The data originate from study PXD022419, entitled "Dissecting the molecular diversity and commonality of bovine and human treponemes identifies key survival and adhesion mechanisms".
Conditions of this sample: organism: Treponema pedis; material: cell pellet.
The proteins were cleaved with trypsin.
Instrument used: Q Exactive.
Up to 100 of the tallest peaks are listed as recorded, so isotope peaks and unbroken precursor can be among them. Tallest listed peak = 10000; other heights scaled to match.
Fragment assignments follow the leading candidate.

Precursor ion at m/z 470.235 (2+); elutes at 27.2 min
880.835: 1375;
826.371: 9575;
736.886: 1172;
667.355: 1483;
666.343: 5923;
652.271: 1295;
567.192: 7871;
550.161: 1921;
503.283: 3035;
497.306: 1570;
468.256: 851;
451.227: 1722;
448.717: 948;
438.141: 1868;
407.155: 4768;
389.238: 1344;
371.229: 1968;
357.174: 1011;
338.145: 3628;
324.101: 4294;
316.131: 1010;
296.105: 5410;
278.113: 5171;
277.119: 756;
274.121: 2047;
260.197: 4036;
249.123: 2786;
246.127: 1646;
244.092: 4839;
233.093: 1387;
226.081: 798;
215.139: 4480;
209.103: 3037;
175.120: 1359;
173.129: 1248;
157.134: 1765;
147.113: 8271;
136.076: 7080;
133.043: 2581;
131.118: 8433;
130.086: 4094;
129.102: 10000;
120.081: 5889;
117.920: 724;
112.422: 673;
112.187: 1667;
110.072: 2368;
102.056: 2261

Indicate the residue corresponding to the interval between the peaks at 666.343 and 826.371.
Observed 160.028, residue mass 160.031, matched to cysteine (C) with carbamidomethylation.

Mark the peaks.
y1 147.113
y2 260.197
y3 389.238
y4 503.283
y5 666.343
y6 826.371
b2 274.121
y1-18 129.102
y1-17 130.086
y3-18 371.229
a2 246.127
internal-NEI 357.174
internal-YNE 407.155
internal-C[Carbamidomethyl]YN 438.141
imm E 102.056
imm C(cam) 133.043
imm Y 136.076

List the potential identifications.
  IC[Carbamidomethyl]YNEIK | 0.99

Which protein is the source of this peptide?
Uncharacterized protein (TPE_2681, S6A280, Treponema pedis), residues 202 to 208.

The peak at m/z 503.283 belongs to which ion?
mz=503.283; ion=y4; description=the last 4 residues (NEIK), charge 1+

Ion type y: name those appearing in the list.
y1, y2, y3, y4, y5 and y6.